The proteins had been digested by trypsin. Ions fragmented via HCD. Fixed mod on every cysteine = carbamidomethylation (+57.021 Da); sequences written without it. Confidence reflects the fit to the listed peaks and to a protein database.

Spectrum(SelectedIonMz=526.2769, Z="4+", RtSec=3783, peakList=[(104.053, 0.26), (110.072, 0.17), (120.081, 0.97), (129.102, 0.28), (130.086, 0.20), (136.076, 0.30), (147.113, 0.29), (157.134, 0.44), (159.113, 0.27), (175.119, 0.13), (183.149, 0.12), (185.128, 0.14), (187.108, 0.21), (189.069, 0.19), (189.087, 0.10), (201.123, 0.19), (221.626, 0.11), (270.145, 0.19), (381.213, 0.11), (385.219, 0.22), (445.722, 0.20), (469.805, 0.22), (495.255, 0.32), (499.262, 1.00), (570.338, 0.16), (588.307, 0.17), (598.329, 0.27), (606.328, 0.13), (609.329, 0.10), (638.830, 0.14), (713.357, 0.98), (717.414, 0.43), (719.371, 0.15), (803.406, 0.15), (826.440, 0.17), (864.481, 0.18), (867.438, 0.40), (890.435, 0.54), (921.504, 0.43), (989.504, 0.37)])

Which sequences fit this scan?
RVENVDLTSVVSGHLDYAK
Assignment confidence: almost certain, 99%

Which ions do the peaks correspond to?
- 110.072: H immonium
- 120.081: b2-NH3^2+
- 129.102: y1-H2O
- 130.086: y1-NH3
- 136.076: Y immonium
- 147.113: y1
- 159.113: internal SV-CO
- 187.108: internal SV
- 189.087: internal TS
- 201.123: y2-NH3
- 381.213: y3
- 385.219: b3
- 445.722: y8^2+
- 495.255: y9^2+
- 499.262: b4
- 570.338: a5
- 588.307: y11^2+
- 598.329: b5
- 609.329: y5
- 638.830: y12^2+
- 713.357: b6
- 803.406: y7
- 826.440: b7
- 890.435: y8
- 989.504: y9

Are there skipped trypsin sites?
missed=1; after R1.

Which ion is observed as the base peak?
The annotation at m/z 499.262 is b4, which stands for the first 4 residues (RVEN), charge 1+.

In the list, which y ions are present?
y1, y3, y5, y7, y8, y9, y11 and y12.